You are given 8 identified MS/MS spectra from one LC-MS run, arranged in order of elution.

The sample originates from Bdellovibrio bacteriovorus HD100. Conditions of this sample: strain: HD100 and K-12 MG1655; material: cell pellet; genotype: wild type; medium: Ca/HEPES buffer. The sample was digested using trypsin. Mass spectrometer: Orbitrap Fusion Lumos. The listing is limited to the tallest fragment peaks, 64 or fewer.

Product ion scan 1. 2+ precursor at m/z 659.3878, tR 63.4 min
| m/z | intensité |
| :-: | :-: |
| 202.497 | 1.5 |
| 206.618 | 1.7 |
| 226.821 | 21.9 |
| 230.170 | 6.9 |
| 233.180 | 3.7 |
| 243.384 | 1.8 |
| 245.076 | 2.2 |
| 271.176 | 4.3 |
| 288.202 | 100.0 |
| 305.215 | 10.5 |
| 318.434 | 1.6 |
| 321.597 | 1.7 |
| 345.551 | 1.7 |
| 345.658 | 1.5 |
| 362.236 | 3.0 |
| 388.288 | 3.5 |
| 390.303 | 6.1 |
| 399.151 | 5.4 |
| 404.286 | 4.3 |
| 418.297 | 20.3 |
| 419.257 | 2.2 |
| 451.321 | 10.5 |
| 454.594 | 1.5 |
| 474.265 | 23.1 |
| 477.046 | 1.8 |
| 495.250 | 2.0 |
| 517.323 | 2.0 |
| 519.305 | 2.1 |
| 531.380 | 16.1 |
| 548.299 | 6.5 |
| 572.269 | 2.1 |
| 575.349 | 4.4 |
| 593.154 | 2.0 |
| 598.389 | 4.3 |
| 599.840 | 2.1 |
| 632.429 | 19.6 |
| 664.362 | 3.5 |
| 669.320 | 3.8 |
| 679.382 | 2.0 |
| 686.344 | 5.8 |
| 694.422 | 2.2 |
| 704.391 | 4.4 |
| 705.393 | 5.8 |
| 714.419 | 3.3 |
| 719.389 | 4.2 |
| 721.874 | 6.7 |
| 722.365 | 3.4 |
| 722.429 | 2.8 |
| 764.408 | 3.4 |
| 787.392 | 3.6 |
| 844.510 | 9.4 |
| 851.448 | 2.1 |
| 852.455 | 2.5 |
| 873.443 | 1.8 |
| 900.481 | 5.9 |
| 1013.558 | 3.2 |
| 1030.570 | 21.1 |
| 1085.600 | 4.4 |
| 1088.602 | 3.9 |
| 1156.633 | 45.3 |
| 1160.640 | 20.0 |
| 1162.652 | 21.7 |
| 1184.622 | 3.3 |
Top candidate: [TMTpro]-LITPDADIR
Conf.: confident
Theoretical neutral mass: 1316.7625 Da
Backbone bonds with an ion: 5 of 8
Protein: Cell wall surface anchor family protein (Bd2133, Q6ML84)
Protein's organism: Bdellovibrio bacteriovorus
Neutral mass: 1316.761 Da
Annotated peaks: 288.202 y2+; 474.265 y4+; 686.344 y6+; 787.392 y7+; 900.481 y8+; 418.297 b1+; 531.380 b2+; 632.429 b3+; 844.510 b5+; 1030.570 b7+; 271.176 y2-NH3+; 572.269 y5-NH3+; 669.320 y6-NH3+; 390.303 a1+; 399.151 int. PDAD; 305.215 tag ion

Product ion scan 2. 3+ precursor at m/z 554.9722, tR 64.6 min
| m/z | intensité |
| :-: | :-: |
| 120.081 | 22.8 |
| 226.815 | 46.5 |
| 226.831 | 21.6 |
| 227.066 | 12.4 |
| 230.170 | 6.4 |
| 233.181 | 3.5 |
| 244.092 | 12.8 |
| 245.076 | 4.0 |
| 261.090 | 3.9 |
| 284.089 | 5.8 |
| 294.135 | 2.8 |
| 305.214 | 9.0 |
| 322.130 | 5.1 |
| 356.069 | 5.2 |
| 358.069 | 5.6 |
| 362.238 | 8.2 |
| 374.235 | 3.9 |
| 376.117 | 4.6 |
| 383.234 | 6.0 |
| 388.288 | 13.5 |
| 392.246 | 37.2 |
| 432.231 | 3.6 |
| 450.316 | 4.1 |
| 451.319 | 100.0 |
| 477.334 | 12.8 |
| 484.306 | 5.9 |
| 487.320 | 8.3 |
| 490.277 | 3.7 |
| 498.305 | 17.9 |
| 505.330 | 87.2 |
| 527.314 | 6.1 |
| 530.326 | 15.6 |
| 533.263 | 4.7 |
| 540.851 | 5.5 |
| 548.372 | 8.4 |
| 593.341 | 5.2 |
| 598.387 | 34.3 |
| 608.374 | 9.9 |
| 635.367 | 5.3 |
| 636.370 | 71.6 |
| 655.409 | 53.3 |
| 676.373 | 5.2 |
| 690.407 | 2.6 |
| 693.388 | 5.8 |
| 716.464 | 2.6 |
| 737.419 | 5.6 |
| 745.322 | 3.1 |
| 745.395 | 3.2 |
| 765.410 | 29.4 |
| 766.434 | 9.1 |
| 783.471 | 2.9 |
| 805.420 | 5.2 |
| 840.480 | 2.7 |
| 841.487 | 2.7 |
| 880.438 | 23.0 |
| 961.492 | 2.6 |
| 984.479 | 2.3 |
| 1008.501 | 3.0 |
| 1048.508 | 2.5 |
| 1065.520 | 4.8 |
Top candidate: [TMTpro]-SLMEDQGFK[TMTpro]
Conf.: confident
Theoretical neutral mass: 1661.8944 Da
Backbone bonds with an ion: 8 of 8
Protein: D-alanyl-D-alanine dipeptidase (aad, Q6MJW2)
Protein's organism: Bdellovibrio bacteriovorus
Neutral mass: 1661.895 Da
Annotated peaks: 451.319 y1+; 598.387 y2+; 655.409 y3+; 783.471 y4+; 392.246 b1+; 505.330 b2+; 636.370 b3+; 765.410 b4+; 880.438 b5+; 1008.501 b6+; 1065.520 b7+; 766.434 y4-NH3+; 487.320 b2-H2O+; 477.334 a2+; 608.374 a3+; 737.419 a4+; 227.066 int. ED-H2O; 244.092 int. DQ; 245.076 int. ED; 261.090 int. ME; 376.117 int. MED; 120.081 immonium F; 305.214 tag ion

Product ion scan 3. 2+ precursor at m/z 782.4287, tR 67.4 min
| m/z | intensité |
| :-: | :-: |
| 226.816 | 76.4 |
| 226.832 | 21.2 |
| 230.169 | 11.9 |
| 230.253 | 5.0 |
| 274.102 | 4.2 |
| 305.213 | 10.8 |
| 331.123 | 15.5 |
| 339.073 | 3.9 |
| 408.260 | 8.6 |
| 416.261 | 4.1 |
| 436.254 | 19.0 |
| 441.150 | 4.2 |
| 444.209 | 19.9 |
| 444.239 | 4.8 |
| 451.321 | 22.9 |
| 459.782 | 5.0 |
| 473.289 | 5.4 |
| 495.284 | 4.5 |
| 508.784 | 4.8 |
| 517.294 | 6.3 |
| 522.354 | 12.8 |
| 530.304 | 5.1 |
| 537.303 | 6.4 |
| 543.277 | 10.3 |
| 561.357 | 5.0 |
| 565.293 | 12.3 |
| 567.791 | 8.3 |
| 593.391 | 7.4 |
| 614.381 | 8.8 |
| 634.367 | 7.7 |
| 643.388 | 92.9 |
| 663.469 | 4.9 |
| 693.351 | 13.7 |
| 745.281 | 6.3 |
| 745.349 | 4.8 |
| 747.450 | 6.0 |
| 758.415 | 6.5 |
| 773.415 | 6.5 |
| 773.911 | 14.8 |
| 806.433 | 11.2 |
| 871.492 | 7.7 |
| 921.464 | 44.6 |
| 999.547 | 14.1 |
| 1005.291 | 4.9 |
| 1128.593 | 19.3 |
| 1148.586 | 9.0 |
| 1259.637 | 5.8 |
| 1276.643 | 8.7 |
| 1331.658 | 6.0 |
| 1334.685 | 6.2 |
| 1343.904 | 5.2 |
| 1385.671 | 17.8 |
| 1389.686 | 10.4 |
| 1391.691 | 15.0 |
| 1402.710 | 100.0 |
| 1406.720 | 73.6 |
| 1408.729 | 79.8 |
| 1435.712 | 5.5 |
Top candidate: [TMTpro]-MEQLDLNQIR
Conf.: confident
Theoretical neutral mass: 1562.8411 Da
Backbone bonds with an ion: 8 of 9
Protein: Transcriptional regulator (lysR, Q6MP58)
Protein's organism: Bdellovibrio bacteriovorus
Neutral mass: 1562.843 Da
Annotated peaks: 416.261 y3+; 530.304 y4+; 643.388 y5+; 758.415 y6+; 871.492 y7+; 999.547 y8+; 1128.593 y9+; 436.254 b1+; 565.293 b2+; 693.351 b3+; 806.433 b4+; 921.464 b5+; 1148.586 b7+; 1276.643 b8+; 1259.637 b8-NH3+; 408.260 a1+; 537.303 a2+; 773.415 precursor-H2O++; 773.911 precursor-NH3++; 305.213 tag ion

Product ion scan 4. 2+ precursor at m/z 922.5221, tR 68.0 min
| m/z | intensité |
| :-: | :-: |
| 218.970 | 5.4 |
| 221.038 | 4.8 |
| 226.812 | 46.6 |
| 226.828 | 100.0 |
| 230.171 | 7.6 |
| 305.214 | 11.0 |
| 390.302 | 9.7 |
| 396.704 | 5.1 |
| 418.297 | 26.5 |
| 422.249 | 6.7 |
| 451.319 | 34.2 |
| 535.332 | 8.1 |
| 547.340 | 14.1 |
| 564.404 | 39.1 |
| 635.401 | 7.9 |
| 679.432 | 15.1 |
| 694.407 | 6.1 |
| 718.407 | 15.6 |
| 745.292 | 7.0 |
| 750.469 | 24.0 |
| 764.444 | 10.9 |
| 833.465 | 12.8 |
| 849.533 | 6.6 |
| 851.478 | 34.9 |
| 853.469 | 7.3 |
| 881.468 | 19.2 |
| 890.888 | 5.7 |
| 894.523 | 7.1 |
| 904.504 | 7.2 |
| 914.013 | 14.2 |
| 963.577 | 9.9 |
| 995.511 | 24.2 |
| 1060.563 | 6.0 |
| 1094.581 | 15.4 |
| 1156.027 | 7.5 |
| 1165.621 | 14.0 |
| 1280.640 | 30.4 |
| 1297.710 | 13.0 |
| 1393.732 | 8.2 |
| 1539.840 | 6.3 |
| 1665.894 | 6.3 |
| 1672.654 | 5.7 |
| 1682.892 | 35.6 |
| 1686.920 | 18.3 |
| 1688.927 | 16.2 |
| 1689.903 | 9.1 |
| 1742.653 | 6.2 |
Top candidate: [TMTpro]-LEGNYNVADIK[TMTpro]
Conf.: confident
Theoretical neutral mass: 1843.0337 Da
Backbone bonds with an ion: 9 of 10
Protein: Bacterial surface antigen (Bd2495, Q6MKB1)
Protein's organism: Bdellovibrio bacteriovorus
Neutral mass: 1843.030 Da
Annotated peaks: 451.319 y1+; 564.404 y2+; 679.432 y3+; 750.469 y4+; 849.533 y5+; 963.577 y6+; 1297.710 y9+; 418.297 b1+; 547.340 b2+; 718.407 b4+; 881.468 b5+; 995.511 b6+; 1094.581 b7+; 1165.621 b8+; 1280.640 b9+; 1393.732 b10+; 390.302 a1+; 853.469 a5+; 914.013 precursor-NH3++; 305.214 tag ion

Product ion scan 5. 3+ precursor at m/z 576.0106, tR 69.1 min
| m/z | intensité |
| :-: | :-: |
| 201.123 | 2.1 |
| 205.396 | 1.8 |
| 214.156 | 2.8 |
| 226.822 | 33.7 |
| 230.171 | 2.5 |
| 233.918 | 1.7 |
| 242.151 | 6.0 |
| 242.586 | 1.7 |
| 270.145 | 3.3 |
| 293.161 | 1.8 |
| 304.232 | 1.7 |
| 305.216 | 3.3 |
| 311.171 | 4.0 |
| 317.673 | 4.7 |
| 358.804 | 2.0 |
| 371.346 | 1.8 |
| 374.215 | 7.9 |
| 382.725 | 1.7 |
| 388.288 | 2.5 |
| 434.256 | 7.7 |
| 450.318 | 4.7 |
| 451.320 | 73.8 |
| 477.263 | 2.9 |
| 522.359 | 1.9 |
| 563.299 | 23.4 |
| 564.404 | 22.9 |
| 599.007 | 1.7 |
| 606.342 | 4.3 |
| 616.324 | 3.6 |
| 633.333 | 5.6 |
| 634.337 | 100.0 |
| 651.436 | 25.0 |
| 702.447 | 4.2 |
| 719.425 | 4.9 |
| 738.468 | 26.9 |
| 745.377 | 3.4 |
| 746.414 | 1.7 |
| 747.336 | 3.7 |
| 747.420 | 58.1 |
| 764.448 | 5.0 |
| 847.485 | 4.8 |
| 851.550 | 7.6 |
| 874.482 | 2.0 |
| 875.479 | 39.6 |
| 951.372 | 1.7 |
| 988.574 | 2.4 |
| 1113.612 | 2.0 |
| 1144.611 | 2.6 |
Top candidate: [TMTpro]-EEALQLSSIK[TMTpro]
Conf.: confident
Theoretical neutral mass: 1725.0169 Da
Backbone bonds with an ion: 9 of 9
Protein: histidine kinase (Bd3779, Q6MGY7)
Protein's organism: Bdellovibrio bacteriovorus
Neutral mass: 1725.010 Da
Annotated peaks: 451.320 y1+; 564.404 y2+; 651.436 y3+; 738.468 y4+; 851.550 y5+; 434.256 b1+; 563.299 b2+; 634.337 b3+; 747.420 b4+; 875.479 b5+; 616.324 b3-H2O+; 1144.611 b8-H2O+; 606.342 a3+; 719.425 a4+; 847.485 a5+; 201.123 int. LS; 214.156 int. LQ-CO; 242.151 int. LQ; 305.216 tag ion

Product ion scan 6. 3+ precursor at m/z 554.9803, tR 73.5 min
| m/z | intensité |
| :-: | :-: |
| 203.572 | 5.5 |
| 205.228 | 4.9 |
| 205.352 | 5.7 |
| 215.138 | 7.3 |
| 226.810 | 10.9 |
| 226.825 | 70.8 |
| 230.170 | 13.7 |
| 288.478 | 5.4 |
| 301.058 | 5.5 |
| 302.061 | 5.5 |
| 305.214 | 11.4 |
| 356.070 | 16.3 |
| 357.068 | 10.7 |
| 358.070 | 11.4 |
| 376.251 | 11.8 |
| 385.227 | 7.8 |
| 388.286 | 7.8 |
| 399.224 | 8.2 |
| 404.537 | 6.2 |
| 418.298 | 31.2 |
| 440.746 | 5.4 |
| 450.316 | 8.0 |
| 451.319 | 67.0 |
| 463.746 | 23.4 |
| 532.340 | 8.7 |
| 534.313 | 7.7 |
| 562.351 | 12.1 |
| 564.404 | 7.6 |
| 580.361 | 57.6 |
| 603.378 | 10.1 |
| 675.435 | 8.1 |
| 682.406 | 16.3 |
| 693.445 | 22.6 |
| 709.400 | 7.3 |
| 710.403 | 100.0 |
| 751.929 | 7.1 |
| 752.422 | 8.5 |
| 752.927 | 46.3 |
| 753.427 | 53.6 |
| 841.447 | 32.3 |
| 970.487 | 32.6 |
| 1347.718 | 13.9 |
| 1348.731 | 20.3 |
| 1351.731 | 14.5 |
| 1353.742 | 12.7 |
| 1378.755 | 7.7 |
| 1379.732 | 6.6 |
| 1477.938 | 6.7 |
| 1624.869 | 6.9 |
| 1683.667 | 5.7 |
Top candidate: [TMTpro]-LYEMEIEK[TMTpro]
Conf.: confident
Theoretical neutral mass: 1661.9195 Da
Backbone bonds with an ion: 6 of 7
Protein: Peptide chain release factor 2 (prfB, Q6MMY2)
Protein's organism: Bdellovibrio bacteriovorus
Neutral mass: 1661.919 Da
Annotated peaks: 451.319 y1+; 580.361 y2+; 693.445 y3+; 418.298 b1+; 710.403 b3+; 841.447 b4+; 970.487 b5+; 562.351 y2-H2O+; 675.435 y3-H2O+; 682.406 a3+; 305.214 tag ion

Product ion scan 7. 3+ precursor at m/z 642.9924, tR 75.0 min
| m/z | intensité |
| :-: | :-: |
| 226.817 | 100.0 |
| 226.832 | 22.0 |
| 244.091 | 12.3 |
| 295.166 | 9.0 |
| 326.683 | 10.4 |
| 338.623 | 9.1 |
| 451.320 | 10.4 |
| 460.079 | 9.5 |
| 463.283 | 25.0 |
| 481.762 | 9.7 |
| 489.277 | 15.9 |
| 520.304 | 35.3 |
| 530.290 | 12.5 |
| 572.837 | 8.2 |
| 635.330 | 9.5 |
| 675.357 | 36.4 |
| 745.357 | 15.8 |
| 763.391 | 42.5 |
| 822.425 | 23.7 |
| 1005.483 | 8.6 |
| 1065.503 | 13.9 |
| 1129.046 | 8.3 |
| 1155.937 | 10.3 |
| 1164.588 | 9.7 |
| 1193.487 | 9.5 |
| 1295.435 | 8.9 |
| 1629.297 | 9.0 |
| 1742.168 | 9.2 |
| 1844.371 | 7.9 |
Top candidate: [TMTpro]-SAGNEVDQFWSNIR
Conf.: confident
Theoretical neutral mass: 1925.9556 Da
Backbone bonds with an ion: 7 of 13
Protein: Uncharacterized protein (B9G79_05660, A0A1Z3N6I4)
Protein's organism: Bdellovibrio bacteriovorus
Neutral mass: 1925.955 Da
Annotated peaks: 489.277 y4+; 675.357 y5+; 822.425 y6+; 1065.503 y8+; 1164.588 y9+; 463.283 b2+; 520.304 b3+; 763.391 b5+

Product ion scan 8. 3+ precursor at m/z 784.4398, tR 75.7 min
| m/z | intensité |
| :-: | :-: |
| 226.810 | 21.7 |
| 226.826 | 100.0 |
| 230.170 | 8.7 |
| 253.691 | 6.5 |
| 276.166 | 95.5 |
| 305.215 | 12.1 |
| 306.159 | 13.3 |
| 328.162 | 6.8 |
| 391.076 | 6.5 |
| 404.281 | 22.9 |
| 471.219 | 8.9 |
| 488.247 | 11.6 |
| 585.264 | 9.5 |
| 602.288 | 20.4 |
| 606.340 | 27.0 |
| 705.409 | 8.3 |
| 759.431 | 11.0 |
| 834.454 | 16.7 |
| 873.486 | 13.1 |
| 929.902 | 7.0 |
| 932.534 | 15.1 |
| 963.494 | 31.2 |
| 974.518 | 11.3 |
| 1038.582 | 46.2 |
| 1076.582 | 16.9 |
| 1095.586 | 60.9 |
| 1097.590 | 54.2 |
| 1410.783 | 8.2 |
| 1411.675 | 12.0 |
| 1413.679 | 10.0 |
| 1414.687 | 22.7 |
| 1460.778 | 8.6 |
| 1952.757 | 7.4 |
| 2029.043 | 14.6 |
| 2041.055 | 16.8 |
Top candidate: [TMTpro]-VSDVEELLQK[TMTpro]NPDTR
Conf.: confident
Theoretical neutral mass: 2350.2989 Da
Backbone bonds with an ion: 9 of 14
Protein: Aspartate aminotransferase (B9G79_11495, A0A1Z3N9M2)
Protein's organism: Bdellovibrio bacteriovorus
Neutral mass: 2350.298 Da
Annotated peaks: 276.166 y2+; 488.247 y4+; 602.288 y5+; 759.431 y10++; 873.486 y12++; 974.518 y14++; 404.281 b1+; 606.340 b3+; 705.409 b4+; 834.454 b5+; 963.494 b6+; 1076.582 b7+; 932.534 b11++; 1038.582 b13++; 471.219 y4-NH3+; 585.264 y5-NH3+; 305.215 tag ion